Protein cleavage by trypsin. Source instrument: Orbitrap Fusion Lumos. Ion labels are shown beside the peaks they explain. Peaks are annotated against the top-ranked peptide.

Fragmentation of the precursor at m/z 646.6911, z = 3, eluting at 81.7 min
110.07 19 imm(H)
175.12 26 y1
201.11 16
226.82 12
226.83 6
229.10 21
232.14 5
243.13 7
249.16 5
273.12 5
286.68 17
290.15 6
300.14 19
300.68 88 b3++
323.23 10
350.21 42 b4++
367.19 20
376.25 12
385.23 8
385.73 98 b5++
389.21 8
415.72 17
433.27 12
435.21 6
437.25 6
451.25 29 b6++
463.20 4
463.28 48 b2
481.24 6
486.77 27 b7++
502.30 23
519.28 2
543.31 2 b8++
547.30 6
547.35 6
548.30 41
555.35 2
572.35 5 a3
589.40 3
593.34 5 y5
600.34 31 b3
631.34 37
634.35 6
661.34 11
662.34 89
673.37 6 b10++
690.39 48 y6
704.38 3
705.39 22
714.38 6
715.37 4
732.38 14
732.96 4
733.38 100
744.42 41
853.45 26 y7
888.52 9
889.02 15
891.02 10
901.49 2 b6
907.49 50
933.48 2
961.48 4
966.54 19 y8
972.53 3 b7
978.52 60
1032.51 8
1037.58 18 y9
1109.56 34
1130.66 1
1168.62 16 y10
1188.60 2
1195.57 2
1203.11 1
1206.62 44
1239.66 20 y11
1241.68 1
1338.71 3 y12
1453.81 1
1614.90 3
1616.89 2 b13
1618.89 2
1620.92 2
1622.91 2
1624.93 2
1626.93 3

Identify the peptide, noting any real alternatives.
1. [+304.2071]-SAHVAMALYPLSAFR - high

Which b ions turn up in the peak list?
b2, b3, b4, b5, b6, b7, b8, b10 and b13.

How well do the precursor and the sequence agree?
From the calculated m/z, 646.6912, an error of -0.2 ppm follows.

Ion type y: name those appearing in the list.
y1, y5, y6, y7, y8, y9, y10, y11 and y12.

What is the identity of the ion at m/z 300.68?
The ion b3++ accounts for m/z 300.68: the first 3 residues (SAH), charge 2+.